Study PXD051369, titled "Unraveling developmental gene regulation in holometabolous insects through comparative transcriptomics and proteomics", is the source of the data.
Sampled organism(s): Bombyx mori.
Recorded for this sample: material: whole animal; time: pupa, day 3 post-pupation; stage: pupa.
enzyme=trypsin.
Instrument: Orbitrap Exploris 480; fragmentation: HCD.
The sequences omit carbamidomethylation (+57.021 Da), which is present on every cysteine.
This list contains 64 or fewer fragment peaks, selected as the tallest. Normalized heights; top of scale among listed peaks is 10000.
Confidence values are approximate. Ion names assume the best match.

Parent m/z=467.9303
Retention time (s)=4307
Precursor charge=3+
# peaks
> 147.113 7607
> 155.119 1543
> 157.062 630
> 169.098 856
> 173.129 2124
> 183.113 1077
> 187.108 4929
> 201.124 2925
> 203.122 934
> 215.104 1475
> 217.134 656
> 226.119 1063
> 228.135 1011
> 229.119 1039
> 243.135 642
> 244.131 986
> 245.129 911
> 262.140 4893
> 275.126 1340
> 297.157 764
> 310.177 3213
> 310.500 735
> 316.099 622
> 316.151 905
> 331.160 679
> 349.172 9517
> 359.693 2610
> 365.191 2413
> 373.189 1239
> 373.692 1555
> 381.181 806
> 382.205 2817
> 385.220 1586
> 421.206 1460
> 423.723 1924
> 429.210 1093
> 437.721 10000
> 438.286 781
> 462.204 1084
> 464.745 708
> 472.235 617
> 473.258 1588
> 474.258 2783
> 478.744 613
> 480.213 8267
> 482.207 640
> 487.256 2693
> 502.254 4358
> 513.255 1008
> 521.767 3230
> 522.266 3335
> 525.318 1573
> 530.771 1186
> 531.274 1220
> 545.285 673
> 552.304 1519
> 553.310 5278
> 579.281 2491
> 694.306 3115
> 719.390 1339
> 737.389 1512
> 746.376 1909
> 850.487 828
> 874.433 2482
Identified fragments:
- y1, 147.113
- y2, 310.177
- y4, 552.304
- b2, 229.119
- b3, 385.220
- b5, 553.310
- b7, 737.389
- b8, 850.487
- y3-H2O, 421.206
- b7-H2O, 719.390
- a2, 201.124
- a5, 525.318
- internal IRPA, 438.286
Possible sequences:
1. DIRPAPSLIEYK (99%)
Modifications: none
Chemical formula: C64H104N16O19
Calculated monoisotopic mass: 1400.7664 Da
Error: +1.9 ppm
Intensity explained: 22%
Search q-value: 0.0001
Source protein: Uncharacterized protein (A0A8R2QU40)
Position in protein: 5-16
Measured neutral mass: 1400.769 Da
Order not fixed by the main ion series: D1-I2, P4-A5, P6-S7, I9-E10
Probably co-isolated: LNHHPFQVSIDVMSDK/4 at m/z 467.48, with b2 228.135, y2 262.140, y3 349.172, y4 480.213, b4 502.254, y5 579.281, y6 694.306, b6 746.376, b7 874.433